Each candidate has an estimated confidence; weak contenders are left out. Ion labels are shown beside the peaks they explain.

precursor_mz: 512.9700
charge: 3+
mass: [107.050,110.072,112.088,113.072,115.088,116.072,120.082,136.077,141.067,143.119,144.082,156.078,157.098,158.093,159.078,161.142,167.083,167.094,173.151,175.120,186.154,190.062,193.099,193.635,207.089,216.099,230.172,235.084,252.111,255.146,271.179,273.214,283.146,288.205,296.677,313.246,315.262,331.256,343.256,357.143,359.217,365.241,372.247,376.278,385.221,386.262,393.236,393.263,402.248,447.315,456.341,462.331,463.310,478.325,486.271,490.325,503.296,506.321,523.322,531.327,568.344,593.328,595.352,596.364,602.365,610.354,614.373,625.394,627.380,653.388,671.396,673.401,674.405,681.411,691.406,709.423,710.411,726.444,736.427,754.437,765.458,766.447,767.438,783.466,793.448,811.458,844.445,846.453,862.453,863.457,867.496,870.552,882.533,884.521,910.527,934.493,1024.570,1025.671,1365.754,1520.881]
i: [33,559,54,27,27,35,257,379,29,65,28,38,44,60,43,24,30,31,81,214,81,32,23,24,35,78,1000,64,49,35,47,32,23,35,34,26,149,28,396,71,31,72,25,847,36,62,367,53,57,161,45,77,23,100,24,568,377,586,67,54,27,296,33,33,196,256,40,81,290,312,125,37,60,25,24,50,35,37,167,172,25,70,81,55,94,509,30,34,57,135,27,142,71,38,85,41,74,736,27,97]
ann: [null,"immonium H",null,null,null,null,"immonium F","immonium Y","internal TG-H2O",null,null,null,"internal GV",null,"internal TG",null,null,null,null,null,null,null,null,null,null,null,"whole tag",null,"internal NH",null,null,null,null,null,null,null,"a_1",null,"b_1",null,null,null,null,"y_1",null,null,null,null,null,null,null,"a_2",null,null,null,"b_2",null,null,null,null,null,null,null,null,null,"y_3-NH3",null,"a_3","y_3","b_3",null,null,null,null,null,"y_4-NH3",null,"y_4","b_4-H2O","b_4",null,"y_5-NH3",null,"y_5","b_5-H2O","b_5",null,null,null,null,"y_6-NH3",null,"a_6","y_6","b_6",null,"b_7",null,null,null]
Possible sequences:
1. [TMT6plex]-LFYTGVNHK[TMT6plex]: 99%
Calculated monoisotopic mass: 1535.8866 Da
Share of listed intensity explained: 54%
Backbone bonds with an ion: 8 of 8
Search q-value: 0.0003
Source protein: Elongation factor G (fusA, Q0K611)
Protein positions: 31-39
Species: Cupriavidus necator
Precursor neutral mass: 1535.888 Da
Specificity: one end was not made by the enzyme

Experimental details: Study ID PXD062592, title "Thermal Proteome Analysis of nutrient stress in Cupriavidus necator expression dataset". organism=Cupriavidus necator H16. Sample details: strain: H16; material: cells. Peptides were produced with trypsin as the protease. Data acquired on Q Exactive. Note that fragments of known charge are reported as if singly charged.